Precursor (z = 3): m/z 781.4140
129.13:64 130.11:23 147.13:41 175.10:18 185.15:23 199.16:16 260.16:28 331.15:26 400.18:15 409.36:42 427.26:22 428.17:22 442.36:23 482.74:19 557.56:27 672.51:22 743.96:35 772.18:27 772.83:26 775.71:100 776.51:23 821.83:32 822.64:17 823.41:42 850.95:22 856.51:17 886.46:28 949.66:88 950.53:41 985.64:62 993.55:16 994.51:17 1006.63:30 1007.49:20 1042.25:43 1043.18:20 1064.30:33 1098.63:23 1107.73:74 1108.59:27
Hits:
1. KSDNPSITRDVSGEGVQQALLK: 0.99
Mods: none
Precursor mass error: -1.5 ppm
Share of listed intensity explained: 61%
Cleavages seen: 10 of 21
Order not shown by the fragments: P5-R9, D10-E14, Q17-L20
Marked peaks: parent-H2O^3 at 775.71 | y18^2 at 949.66 | y21^2 at 1107.73 | y1-H2O at 129.13 | y9 or b19^2 at 985.64 | b20^2 at 1042.25 | y1 at 147.13 | b14^2 at 743.96 | y20^2 at 1064.30 | b16^2 at 821.83 | y19^2 at 1006.63 | y2 at 260.16 | b15^2 at 772.18 | b3 at 331.15 | b21^2 or y21-H2O^2 at 1098.63 | y13^2 at 672.51 | y4-NH3 or b4-H2O at 427.26 | y8 at 856.51 | b2-NH3 at 199.16

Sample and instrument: Enzyme used for proteolysis: trypsin. Fragmentation by HCD; spectra measured on Orbitrap Fusion. The fragment scans are low resolution (about ±0.5 m/z).